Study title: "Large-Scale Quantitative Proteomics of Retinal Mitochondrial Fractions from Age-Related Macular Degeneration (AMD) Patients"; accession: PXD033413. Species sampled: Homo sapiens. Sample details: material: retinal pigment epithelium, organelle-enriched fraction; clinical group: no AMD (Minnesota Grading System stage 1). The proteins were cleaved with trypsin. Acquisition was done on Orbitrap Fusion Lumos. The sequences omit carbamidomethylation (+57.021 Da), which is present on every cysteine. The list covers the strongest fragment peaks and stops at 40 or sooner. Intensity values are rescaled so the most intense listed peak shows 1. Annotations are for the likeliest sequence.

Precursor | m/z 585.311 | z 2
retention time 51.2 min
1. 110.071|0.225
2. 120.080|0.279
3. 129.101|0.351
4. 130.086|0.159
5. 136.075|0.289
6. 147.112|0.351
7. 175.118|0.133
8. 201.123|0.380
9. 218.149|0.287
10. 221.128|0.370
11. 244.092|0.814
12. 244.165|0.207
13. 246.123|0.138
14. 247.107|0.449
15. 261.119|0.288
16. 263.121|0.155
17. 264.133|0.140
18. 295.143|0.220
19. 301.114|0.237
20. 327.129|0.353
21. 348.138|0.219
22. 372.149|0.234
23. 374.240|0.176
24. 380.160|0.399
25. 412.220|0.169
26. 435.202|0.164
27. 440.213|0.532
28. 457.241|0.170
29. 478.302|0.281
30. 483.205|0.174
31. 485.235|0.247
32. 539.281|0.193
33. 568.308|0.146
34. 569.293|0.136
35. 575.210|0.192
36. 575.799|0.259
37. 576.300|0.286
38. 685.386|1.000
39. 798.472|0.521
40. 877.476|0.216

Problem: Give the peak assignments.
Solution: 685.386 (y6), 244.092 (b3), 440.213 (int PDNL), 798.472 (y7), 327.129 (int PDN), 147.112 (y1), 129.101 (y1-H2O), 576.300 (prec-H2O(2+)), 485.235 (b5), 301.114 (int GDQ), 372.149 (b4), 374.240 (y3), 457.241 (a5), 130.086 (y1-NH3), 568.308 (y5-H2O), 569.293 (y5-NH3)

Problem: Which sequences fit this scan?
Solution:
#1 AGDQLVPDNLK	99%